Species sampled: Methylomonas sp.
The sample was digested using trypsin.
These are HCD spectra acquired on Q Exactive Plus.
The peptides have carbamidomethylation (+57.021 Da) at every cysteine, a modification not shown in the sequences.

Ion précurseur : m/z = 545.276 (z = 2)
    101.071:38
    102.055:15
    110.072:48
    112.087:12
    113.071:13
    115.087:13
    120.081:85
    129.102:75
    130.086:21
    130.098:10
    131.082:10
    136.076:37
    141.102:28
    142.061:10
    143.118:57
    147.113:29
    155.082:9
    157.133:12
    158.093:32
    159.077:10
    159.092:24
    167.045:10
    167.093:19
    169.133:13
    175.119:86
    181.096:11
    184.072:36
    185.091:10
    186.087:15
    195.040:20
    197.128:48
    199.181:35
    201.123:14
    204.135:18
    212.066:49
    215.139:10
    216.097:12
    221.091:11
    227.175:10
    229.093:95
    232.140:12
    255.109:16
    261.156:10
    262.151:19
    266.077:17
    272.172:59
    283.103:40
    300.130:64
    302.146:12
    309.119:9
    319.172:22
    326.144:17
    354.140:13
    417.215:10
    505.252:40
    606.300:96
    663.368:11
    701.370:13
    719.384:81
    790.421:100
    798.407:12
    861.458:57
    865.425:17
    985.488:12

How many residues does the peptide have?
Its length is 10 residues.

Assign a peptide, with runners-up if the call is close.
NNAALTWSGR - 0.99

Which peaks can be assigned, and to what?
112.087: imm R-NH3, 158.093: y_1-NH3, 159.092: imm W, 175.119: y_1, 186.087: internal NA, 197.128: internal LT-H2O, 212.066: b_2-NH3, 215.139: internal LT, 229.093: b_2, 232.140: y_2, 283.103: b_3-NH3, 300.130: b_3, 302.146: y_3-NH3, 319.172: y_3, 354.140: b_4-NH3, 505.252: y_4, 606.300: y_5, 701.370: y_6-H2O, 719.384: y_6, 790.421: y_7, 861.458: y_8

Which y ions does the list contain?
y1, y2, y3, y4, y5, y6, y7 and y8.